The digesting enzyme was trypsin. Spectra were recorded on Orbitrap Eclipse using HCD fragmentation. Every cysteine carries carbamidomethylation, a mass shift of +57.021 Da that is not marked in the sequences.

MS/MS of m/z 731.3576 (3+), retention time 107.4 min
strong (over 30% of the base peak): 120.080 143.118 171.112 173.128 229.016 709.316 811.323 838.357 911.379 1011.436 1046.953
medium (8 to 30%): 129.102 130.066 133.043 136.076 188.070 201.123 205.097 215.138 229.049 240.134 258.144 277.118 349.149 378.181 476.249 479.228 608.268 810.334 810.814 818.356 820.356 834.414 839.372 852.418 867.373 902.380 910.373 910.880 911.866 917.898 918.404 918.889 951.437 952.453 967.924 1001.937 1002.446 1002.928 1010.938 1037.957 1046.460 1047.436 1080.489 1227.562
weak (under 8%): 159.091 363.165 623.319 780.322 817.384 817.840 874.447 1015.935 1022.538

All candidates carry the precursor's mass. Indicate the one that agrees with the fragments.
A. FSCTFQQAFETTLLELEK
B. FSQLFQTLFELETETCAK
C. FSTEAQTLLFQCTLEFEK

Final answer: B, FSQLFQTLFELETETCAK. Matched ions (b and y): 0 for A, 12 for B and 0 for C.

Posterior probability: 0.99
Ions assigned: immonium F (120.080) | y6 (709.316) | y7 (838.357) | y8 (951.437) | y4 (479.228) | immonium C(cam) (133.043) | y5 (608.268) | y9 (1080.489) | y10 (1227.562) | y7-H2O (820.356) | y3 (378.181) | y2-NH3 (201.123) | b7 (852.418) | b7-H2O (834.414) | y1-H2O (129.102) | b4 (476.249) | b3 (363.165) | b5 (623.319)